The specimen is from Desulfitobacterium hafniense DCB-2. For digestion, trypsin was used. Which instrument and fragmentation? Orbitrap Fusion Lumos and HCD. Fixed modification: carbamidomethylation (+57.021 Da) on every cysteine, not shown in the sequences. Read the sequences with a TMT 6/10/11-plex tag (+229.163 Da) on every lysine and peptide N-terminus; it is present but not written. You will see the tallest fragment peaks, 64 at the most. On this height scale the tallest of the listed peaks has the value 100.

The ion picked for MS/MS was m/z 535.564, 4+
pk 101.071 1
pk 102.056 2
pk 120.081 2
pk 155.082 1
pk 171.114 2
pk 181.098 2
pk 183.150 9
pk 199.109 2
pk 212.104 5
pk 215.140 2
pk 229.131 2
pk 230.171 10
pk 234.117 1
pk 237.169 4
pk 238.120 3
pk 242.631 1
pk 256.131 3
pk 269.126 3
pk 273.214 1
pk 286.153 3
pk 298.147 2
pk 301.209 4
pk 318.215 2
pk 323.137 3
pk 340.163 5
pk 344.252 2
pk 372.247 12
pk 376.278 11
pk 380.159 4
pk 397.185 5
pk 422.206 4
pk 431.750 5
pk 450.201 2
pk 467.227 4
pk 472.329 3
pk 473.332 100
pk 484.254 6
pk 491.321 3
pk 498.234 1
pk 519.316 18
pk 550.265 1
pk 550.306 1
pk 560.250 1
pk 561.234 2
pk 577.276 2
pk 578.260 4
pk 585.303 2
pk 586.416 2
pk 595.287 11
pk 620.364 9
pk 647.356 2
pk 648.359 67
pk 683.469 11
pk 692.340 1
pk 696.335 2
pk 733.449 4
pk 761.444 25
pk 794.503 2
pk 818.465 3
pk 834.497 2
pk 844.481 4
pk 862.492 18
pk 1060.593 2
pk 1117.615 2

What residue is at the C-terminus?
Lysine [K].

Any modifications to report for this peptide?
No modifications to list.

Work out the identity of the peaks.
376.278 y1 +K
473.332 y2 +P
237.169 y2^2+
586.416 y3 +I
683.469 y4 +P
301.209 b1 +A
372.247 b2 +A
519.316 b3 +F
648.359 b4 +E
761.444 b5 +I
862.492 b6 +T
1060.593 b8 +PT
1117.615 b9 +G
794.503 y5-NH3
844.481 b6-H2O
273.214 a1
344.252 a2
491.321 a3
620.364 a4
733.449 a5
834.497 a6
155.082 internal-GP
171.114 internal-TP-CO
181.098 internal-TP-H2O
199.109 internal-TP
212.104 internal-PN
215.140 internal-IT
238.120 internal-PTG-H2O
256.131 internal-PTG
269.126 internal-GPN
340.163 internal-PNQ
397.185 internal-GPNQ
467.227 internal-PTGPN
550.306 internal-PNQPI
595.287 internal-PTGPNQ
647.356 internal-PNQPIP
101.071 Q immonium
102.056 E immonium
120.081 F immonium
230.171 cleaved tag

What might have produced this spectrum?
AAFEITPTGPNQPIPK (confident)